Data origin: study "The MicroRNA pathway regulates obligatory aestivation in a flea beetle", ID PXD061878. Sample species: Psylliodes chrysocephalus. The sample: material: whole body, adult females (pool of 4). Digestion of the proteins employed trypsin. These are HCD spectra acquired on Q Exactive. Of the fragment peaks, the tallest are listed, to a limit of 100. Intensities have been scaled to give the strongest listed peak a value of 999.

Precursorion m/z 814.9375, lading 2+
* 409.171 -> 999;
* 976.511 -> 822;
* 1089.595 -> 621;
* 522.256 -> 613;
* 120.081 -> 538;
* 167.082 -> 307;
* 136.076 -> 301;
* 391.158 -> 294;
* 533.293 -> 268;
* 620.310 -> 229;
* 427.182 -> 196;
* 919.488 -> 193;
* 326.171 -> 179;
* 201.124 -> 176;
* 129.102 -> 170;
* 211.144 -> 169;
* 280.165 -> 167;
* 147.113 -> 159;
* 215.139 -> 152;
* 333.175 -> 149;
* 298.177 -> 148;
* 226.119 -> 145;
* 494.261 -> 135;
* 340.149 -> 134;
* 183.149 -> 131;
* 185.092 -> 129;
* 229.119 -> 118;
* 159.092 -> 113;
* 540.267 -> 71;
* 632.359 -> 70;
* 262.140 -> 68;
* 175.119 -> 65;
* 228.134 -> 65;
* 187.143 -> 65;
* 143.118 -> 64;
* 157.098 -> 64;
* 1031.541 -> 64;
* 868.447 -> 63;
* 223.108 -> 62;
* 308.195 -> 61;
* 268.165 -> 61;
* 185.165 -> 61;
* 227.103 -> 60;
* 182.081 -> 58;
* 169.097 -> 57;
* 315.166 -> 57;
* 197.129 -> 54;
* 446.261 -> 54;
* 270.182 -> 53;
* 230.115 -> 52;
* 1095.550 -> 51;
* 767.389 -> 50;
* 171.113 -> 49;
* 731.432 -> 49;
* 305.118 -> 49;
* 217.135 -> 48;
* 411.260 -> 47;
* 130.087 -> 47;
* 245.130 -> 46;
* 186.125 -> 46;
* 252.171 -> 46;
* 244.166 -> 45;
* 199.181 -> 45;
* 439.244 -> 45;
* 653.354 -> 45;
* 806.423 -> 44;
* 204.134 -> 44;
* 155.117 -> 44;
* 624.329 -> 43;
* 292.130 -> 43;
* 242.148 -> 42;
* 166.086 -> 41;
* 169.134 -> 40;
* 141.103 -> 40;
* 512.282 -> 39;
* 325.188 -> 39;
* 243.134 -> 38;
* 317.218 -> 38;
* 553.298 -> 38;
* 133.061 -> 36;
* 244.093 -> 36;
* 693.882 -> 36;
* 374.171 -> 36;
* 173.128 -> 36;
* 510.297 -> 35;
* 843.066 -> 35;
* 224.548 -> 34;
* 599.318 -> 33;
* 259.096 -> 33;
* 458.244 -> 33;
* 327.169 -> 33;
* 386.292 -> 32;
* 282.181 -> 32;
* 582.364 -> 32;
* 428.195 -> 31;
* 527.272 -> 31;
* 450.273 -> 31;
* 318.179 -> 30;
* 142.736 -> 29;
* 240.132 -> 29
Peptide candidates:
* [Formyl]-VDPSIIGGMVVSIADK (90%)
Modifications: formylation on the N-terminus
Elemental formula: C71H121N17O24S
Theoretical neutral mass: 1627.8491 Da
Error: +7.0 ppm
From protein: Oligomycin sensitivity conferral protein (PSYICH_LOCUS4849, A0A9P0CPJ2)
Organism: Psylliodes chrysocephalus
Ions assigned: y1 147.11, y2 262.14, y3 333.18, y4 446.26, y5 533.29, y6 632.36, y7 731.43, y9 919.49, y10 976.51, y11 1089.60, y14(2+) 693.88, b3 340.15, b4 427.18, b5 540.27, b6 653.35, b8 767.39, y1-H2O 129.10, y1-NH3 130.09, y3-H2O 315.17, b4-H2O 409.17, b5-H2O 522.26, parent-NH3(2+) 806.42, IG-CO internal 143.12, PS-CO internal 157.10, PS-H2O internal 167.08, IG internal 171.11, SI-CO internal 173.13, PS internal 185.09, SI internal 201.12, IGG internal 228.13, PSI-H2O internal 280.17, PSI internal 298.18, PSII internal 411.26